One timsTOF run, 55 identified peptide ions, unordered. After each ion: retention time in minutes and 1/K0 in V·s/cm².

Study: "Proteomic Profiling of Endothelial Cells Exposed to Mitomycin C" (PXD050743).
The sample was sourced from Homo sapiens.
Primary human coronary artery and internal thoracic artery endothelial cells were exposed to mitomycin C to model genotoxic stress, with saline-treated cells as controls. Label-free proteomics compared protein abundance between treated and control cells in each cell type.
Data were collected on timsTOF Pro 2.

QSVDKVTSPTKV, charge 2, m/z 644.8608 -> 1/K0 0.940, RT 11.7 min
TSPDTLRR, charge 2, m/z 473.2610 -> 1/K0 0.825, RT 6.9 min
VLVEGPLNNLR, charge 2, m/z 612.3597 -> 1/K0 0.910, RT 36.4 min
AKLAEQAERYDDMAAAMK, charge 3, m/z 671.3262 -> 1/K0 0.877, RT 23.8 min
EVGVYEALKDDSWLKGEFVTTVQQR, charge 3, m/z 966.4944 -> 1/K0 1.035, RT 53.6 min
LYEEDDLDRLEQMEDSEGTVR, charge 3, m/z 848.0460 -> 1/K0 0.947, RT 39.2 min
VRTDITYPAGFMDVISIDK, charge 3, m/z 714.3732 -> 1/K0 0.882, RT 55.1 min
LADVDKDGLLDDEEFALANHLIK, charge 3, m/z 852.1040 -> 1/K0 1.102, RT 53.1 min
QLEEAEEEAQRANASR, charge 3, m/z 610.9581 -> 1/K0 0.902, RT 12.3 min
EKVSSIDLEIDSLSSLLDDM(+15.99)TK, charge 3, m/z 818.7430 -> 1/K0 0.987, RT 59.8 min
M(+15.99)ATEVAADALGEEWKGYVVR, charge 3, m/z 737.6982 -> 1/K0 0.990, RT 43.9 min
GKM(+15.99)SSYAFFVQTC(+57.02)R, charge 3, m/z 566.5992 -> 1/K0 0.799, RT 28.4 min
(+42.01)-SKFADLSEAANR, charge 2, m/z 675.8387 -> 1/K0 0.965, RT 27.0 min
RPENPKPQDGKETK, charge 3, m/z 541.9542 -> 1/K0 0.804, RT 5.3 min
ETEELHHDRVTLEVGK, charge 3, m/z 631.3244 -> 1/K0 0.880, RT 15.0 min
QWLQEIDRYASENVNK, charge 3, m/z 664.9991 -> 1/K0 0.930, RT 39.6 min
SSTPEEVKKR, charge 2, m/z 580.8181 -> 1/K0 0.883, RT 5.5 min
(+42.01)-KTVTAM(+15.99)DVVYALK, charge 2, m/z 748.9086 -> 1/K0 1.083, RT 40.8 min
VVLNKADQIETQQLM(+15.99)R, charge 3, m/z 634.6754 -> 1/K0 0.922, RT 21.6 min
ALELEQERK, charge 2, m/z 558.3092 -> 1/K0 0.897, RT 11.1 min
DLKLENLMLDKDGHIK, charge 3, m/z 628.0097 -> 1/K0 0.890, RT 36.5 min
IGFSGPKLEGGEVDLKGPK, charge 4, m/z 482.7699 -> 1/K0 0.840, RT 31.6 min
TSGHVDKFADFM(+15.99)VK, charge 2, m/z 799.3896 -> 1/K0 1.078, RT 21.2 min
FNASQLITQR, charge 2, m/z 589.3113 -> 1/K0 0.906, RT 33.5 min
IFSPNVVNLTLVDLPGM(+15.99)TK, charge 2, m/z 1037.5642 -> 1/K0 1.203, RT 59.3 min
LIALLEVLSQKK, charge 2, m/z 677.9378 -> 1/K0 1.017, RT 55.1 min
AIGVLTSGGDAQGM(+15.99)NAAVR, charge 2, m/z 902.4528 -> 1/K0 1.104, RT 23.4 min
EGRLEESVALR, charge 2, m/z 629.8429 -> 1/K0 0.949, RT 17.3 min
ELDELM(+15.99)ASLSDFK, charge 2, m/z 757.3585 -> 1/K0 1.026, RT 45.6 min
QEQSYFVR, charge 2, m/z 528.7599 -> 1/K0 0.872, RT 16.4 min
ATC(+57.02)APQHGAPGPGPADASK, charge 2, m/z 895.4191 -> 1/K0 1.132, RT 8.1 min
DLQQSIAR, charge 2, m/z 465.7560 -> 1/K0 0.822, RT 13.8 min
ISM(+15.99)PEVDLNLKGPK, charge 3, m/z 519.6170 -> 1/K0 0.818, RT 28.9 min
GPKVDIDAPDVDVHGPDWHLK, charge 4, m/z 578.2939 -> 1/K0 0.866, RT 36.3 min
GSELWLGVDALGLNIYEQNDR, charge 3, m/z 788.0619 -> 1/K0 1.024, RT 60.8 min
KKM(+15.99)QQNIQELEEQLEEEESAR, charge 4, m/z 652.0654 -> 1/K0 0.848, RT 33.1 min
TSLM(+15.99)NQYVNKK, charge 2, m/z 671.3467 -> 1/K0 0.985, RT 9.3 min
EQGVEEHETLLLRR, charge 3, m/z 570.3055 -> 1/K0 0.854, RT 19.4 min
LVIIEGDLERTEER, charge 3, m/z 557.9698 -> 1/K0 0.840, RT 31.0 min
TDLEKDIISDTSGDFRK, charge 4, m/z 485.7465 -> 1/K0 0.811, RT 31.6 min
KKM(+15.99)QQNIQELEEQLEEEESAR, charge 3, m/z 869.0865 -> 1/K0 0.944, RT 33.1 min
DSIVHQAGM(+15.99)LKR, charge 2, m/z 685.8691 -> 1/K0 0.980, RT 12.1 min
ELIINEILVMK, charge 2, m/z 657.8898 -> 1/K0 0.966, RT 59.1 min
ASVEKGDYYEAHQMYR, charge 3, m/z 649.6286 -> 1/K0 0.912, RT 13.6 min
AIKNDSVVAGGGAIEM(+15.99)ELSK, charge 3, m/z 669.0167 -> 1/K0 0.987, RT 30.2 min
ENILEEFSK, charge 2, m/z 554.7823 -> 1/K0 0.873, RT 40.1 min
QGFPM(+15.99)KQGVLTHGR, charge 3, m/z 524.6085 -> 1/K0 0.837, RT 12.2 min
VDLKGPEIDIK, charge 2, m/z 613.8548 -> 1/K0 0.954, RT 28.6 min
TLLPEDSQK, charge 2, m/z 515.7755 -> 1/K0 0.845, RT 15.7 min
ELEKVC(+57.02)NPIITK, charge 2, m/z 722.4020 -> 1/K0 1.013, RT 22.1 min
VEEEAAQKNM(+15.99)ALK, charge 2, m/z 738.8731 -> 1/K0 1.022, RT 7.6 min
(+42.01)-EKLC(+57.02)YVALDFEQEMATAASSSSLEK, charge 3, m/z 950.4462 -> 1/K0 1.124, RT 61.1 min
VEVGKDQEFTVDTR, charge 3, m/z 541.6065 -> 1/K0 0.792, RT 18.9 min
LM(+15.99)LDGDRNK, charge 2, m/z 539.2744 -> 1/K0 0.860, RT 8.7 min
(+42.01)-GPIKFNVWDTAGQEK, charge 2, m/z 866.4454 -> 1/K0 1.097, RT 47.0 min